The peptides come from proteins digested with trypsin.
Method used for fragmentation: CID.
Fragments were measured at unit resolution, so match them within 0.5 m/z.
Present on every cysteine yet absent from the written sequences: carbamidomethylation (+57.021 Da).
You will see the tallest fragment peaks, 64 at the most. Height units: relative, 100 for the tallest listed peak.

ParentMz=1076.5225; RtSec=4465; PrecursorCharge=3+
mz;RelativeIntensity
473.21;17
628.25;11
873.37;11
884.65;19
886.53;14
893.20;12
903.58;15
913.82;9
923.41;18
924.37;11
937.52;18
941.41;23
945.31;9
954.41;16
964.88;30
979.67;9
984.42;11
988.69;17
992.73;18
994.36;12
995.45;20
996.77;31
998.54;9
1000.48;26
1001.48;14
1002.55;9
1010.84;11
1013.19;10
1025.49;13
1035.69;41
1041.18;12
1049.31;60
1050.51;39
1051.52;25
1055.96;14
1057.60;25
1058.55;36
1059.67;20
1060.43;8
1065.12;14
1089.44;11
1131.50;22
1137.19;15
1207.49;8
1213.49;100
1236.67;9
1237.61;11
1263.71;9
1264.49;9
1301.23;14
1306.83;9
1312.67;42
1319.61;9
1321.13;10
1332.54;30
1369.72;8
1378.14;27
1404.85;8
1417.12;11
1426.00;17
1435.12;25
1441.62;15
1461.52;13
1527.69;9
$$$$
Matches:
1) LDDHFPLVIWQTGSGTQSNMNANEVIANR, 99%
Formula: C139H215N41O46S
Monoisotopic mass: 3226.5466 Da
Precursor mass error: -0.3 ppm
Matched intensity: 31%
Neutral mass: 3226.546 Da
Order not fixed by the main ion series: L1-F5, P6-V8, Q11-T16, S18-N19, N23-V25, A27-N28
Annotated peaks:
m/z 473.21: y4
m/z 628.25: b5
m/z 884.65: b16^2
m/z 886.53: y8
m/z 937.52: b8
m/z 996.77: y19^2
m/z 1000.48: y9
m/z 1001.48: y9 M+1
m/z 1049.31: b19^2
m/z 1089.44: y20^2
m/z 1131.50: y10
m/z 1207.49: b22^2
m/z 1236.67: b10
m/z 1319.61: b24-H2O^2
m/z 1332.54: y12
m/z 1378.14: b25^2
m/z 1435.12: b26^2
m/z 1527.69: b28^2